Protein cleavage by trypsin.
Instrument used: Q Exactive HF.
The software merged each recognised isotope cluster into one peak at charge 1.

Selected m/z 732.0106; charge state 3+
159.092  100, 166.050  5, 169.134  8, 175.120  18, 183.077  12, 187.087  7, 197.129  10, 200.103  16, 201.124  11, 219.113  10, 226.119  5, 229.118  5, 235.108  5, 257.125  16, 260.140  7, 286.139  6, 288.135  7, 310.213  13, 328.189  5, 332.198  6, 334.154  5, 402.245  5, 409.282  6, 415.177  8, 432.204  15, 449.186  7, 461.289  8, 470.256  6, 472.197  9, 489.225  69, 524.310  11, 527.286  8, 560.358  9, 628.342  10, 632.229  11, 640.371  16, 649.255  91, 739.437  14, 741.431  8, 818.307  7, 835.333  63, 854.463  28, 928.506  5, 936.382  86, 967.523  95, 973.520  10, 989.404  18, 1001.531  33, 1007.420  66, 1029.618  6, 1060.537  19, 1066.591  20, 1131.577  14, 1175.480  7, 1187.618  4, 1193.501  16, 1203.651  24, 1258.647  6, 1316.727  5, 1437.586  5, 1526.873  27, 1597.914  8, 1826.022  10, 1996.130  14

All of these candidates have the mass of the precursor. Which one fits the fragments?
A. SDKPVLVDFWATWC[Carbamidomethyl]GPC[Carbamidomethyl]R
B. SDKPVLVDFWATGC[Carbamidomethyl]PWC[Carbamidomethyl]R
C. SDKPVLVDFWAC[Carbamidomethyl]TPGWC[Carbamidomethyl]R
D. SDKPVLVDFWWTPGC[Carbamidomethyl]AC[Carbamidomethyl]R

Best fit: A
b and y ions that find a matching peak: 15 for A, 12 for B, 11 for C and 9 for D.

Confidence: 0.99
Assignments: 175.120 (y1), 432.204 (y3), 489.225 (y4), 649.255 (y5), 835.333 (y6), 936.382 (y7), 1007.420 (y8), 1193.501 (y9), 527.286 (b5), 640.371 (b6), 739.437 (b7), 854.463 (b8), 1001.531 (b9), 1187.618 (b10), 1258.647 (b11), 415.177 (y3-NH3), 472.197 (y4-NH3), 632.229 (y5-NH3), 818.307 (y6-NH3), 989.404 (y8-H2O), 1175.480 (y9-H2O), 1437.586 (y11-H2O), 169.134 (internal PV-CO), 197.129 (internal PV), 260.140 (internal TW-CO), 288.135 (internal TW), 310.213 (internal PVL), 328.189 (internal LVD), 334.154 (internal FW), 409.282 (internal PVLV), 449.186 (internal DFW), 524.310 (internal PVLVD), 159.092 (imm. W)